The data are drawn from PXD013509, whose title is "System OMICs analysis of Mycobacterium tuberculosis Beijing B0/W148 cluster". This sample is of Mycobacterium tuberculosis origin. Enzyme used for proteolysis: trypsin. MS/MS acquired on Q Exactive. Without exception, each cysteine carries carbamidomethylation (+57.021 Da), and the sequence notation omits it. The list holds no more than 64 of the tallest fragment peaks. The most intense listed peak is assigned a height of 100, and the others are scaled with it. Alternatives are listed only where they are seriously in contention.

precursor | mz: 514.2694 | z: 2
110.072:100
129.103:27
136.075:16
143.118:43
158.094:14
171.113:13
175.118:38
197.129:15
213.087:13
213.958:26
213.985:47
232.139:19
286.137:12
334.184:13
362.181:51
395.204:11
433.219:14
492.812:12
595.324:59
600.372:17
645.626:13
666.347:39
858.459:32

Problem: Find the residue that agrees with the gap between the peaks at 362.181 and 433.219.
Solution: The peaks are 71.038 apart, matching alanine (A) with residue mass 71.037.

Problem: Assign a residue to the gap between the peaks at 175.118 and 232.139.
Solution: The separation is 57.021, consistent with glycine (G) at residue mass 57.021.

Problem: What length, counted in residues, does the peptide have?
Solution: 9 amino acid residues.

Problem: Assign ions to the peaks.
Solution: {"y1": 175.118, "y2": 232.139, "y3": 395.204, "y5": 595.324, "y6": 666.347, "b3": 362.181, "b4": 433.219, "y1-NH3": 158.094, "a2": 197.129, "a3": 334.184, "immonium H": 110.072, "immonium Y": 136.075}

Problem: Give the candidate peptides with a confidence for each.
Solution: {"[Gln->pyro-Glu]-QIHASLYGR": "99%"}

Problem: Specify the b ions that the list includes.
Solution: b3 and b4.

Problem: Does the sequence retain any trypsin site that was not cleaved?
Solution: None.

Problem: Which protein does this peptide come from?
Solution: Fatty acid synthase (fas, A0ABD4PYJ0), residues 2093 to 2101 (shared; other genes: 1).

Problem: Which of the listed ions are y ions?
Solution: y1, y2, y3, y5 and y6.